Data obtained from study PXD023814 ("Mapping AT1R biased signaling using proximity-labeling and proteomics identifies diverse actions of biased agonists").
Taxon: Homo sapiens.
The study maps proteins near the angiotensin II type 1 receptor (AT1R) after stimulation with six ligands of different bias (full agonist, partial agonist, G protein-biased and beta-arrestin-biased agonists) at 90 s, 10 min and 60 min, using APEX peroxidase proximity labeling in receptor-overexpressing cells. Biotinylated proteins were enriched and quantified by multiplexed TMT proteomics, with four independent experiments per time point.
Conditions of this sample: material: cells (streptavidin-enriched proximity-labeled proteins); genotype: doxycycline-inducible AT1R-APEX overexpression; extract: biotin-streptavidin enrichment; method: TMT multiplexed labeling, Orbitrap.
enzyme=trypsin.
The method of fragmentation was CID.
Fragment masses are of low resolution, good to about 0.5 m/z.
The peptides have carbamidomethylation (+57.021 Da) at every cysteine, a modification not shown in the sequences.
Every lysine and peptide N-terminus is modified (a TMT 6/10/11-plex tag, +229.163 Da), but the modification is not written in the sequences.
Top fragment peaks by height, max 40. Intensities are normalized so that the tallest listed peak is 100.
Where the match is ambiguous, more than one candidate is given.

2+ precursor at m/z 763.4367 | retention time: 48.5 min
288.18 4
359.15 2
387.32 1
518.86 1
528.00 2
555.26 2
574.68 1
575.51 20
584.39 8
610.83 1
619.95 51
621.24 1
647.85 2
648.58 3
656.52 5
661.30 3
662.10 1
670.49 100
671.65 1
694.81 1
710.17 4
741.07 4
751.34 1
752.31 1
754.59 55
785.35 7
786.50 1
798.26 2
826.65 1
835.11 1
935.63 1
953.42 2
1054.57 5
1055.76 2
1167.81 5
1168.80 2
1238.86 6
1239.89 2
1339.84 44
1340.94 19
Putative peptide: IIEEAPATIATPA
Confidence in the match: firm
Mass error: -0.9 ppm
Matched intensity: 42%
Backbone bonds with an ion: 6 of 12
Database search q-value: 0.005
From protein: Acetyl-CoA carboxylase 1 (ACACA, Q13085)
Protein's organism: Homo sapiens
Measured neutral mass: 1524.859 Da
Stretches of unproven order: I1-A5, P6-A7, P12-A13
Fragment annotation: y3 (288.18); y4 (359.15); b5 (785.35); b7 (953.42); b8 (1054.57); b9 (1167.81); b10 (1238.86); b11 (1339.84); y6-H2O (555.26); p-H2O(2+) (754.59); b5 iso1 (786.50); b8 iso1 (1055.76); b9 iso1 (1168.80); b10 iso1 (1239.89); b11 iso1 (1340.94)